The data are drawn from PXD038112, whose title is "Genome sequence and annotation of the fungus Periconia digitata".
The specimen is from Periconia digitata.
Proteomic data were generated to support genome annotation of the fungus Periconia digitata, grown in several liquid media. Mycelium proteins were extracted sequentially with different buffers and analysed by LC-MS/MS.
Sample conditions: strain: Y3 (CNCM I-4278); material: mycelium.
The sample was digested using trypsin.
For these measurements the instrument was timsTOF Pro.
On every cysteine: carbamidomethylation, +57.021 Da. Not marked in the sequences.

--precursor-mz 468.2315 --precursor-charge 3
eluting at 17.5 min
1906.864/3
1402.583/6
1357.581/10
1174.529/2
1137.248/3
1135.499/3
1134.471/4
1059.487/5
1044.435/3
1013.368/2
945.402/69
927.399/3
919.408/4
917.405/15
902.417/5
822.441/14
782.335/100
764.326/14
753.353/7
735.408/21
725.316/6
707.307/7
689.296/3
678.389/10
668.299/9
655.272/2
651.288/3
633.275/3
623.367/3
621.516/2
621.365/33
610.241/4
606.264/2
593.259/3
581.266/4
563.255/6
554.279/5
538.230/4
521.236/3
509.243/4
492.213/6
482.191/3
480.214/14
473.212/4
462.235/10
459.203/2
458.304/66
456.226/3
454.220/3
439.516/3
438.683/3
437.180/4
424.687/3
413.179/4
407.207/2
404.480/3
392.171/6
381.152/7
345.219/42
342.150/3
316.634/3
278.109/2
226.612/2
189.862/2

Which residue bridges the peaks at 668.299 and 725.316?
It works out to 57.017, which fits glycine (G) (residue mass 57.021).

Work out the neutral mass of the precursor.
1401.673 Da, which is the difference m/z − 1.00728 multiplied by 3.

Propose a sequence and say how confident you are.
ADHGVTSGGYLIGR (0.90)

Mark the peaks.
m/z 345.219: y3
m/z 458.304: y4
m/z 621.365: y5
m/z 678.389: y6
m/z 735.408: y7
m/z 822.441: y8
m/z 381.152: b4
m/z 480.214: b5
m/z 581.266: b6
m/z 668.299: b7
m/z 725.316: b8
m/z 782.335: b9
m/z 945.402: b10
m/z 473.212: b10^2
m/z 563.255: b6-H2O
m/z 707.307: b8-H2O
m/z 764.326: b9-H2O
m/z 927.399: b10-H2O
m/z 917.405: a10
m/z 462.235: precursor-H2O^3
m/z 278.109: int(GGY)

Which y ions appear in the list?
y3, y4, y5, y6, y7 and y8.

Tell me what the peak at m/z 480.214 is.
The identity of the m/z 480.214 peak is b5: the first 5 residues (ADHGV), charge 1+.

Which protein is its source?
Pkinase-domain-containing protein (PDIGIT_LOCUS14877, A0A9W4XZ86), residues 180 to 193.